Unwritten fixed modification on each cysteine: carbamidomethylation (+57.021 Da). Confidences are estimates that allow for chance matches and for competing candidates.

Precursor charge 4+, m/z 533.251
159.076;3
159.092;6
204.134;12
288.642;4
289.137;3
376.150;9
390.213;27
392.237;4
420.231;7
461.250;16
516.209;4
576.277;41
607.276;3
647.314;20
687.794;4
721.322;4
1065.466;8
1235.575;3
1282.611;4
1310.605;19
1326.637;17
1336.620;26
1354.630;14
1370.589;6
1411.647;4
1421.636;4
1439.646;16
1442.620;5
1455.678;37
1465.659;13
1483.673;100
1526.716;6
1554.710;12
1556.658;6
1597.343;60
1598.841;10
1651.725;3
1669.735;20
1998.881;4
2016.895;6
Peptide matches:
1. INPCGYAGM[Oxidation]EM[Oxidation]AKITQWK | 0.60
Measured neutral mass: 2128.975 Da
Assignments: y_11-H2O (1336.620) | b_15 (1669.735) | y_3 (461.250) | y_11 (1354.630) | y_17 (2016.895) | imm(W) (159.092) | y_17-H2O (1998.881) | b_15-H2O (1651.725)

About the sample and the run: The protein sample was treated with trypsin for digestion. Mass spectrometer used: Orbitrap Fusion Lumos. Charge deconvolution was applied to those fragments whose charge was readable.